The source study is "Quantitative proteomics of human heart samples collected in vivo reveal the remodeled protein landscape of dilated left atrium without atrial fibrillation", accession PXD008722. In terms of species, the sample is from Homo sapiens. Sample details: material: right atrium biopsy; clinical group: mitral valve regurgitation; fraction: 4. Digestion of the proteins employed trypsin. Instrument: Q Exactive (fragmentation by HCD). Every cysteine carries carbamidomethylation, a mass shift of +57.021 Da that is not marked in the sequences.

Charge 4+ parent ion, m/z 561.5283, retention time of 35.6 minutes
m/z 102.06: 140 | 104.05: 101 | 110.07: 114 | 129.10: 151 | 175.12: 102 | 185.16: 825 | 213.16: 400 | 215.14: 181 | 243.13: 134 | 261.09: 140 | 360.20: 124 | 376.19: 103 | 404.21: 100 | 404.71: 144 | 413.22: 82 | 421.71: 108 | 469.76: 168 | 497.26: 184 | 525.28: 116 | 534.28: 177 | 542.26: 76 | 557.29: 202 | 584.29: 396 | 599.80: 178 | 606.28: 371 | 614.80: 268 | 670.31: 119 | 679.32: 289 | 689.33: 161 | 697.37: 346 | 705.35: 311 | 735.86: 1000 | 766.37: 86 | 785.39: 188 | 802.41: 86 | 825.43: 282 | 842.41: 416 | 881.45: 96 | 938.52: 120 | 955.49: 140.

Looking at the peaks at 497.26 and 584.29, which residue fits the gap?
gap=87.03; residue=serine (S); residue mass=87.03

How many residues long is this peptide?
Its length is 19 residues.

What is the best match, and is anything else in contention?
KKMEGDLNEMEIQLSHANR
Confidence: 99%

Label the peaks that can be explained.
102.06 imm. E, 104.05 imm. M, 110.07 imm. H, 129.10 b2^2, 175.12 y1, 215.14 internal EI-CO, 243.13 internal EI, 261.09 internal ME, 360.20 y3, 404.21 y7-H2O^2, 404.71 y7-NH3^2, 413.22 y7^2, 469.76 y8^2, 497.26 y4, 525.28 y9-H2O^2, 534.28 y9^2, 584.29 y5, 599.80 y10^2, 689.33 b6, 697.37 y6, 802.41 b7, 825.43 y7, 938.52 y8